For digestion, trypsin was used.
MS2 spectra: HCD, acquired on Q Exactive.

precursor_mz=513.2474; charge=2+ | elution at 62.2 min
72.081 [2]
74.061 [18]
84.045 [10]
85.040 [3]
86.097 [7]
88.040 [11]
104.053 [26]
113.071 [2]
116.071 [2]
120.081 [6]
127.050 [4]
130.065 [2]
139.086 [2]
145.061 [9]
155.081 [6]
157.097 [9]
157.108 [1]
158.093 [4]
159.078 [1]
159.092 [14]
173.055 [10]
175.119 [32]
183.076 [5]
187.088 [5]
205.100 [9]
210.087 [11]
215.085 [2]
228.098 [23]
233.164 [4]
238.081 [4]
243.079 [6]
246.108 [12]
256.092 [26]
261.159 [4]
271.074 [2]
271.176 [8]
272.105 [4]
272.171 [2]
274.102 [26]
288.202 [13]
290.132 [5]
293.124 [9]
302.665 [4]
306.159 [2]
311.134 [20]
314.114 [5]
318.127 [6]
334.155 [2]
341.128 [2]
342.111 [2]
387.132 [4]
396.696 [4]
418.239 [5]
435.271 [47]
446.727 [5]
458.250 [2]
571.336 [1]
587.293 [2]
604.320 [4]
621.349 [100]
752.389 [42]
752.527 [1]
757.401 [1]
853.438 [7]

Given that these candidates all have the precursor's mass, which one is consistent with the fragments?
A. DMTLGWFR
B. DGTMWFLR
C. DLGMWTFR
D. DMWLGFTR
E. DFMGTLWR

Option B. Match counts for b and y ions: 1 for A, 8 for B, 1 for C, 1 for D and 1 for E.

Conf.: confident, 99%
Fragment annotation:
- 175.119: y1 +R
- 288.202: y2 +L
- 435.271: y3 +F
- 621.349: y4 +W
- 752.389: y5 +M
- 853.438: y6 +T
- 173.055: b2 +DG
- 274.102: b3 +T
- 157.108: y1-H2O
- 158.093: y1-NH3
- 271.176: y2-NH3
- 418.239: y3-NH3
- 604.320: y4-NH3
- 302.665: y4-NH3(2+)
- 446.727: y7-H2O(2+)
- 256.092: b3-H2O
- 387.132: b4-H2O
- 88.040: a1
- 145.061: a2
- 246.108: a3
- 233.164: internal-FL-CO
- 261.159: internal-FL
- 290.132: internal-MW-CO
- 306.159: internal-WF-CO
- 318.127: internal-MW
- 334.155: internal-WF
- 74.061: immonium T
- 86.097: immonium L/I
- 104.053: immonium M
- 120.081: immonium F
- 159.092: immonium W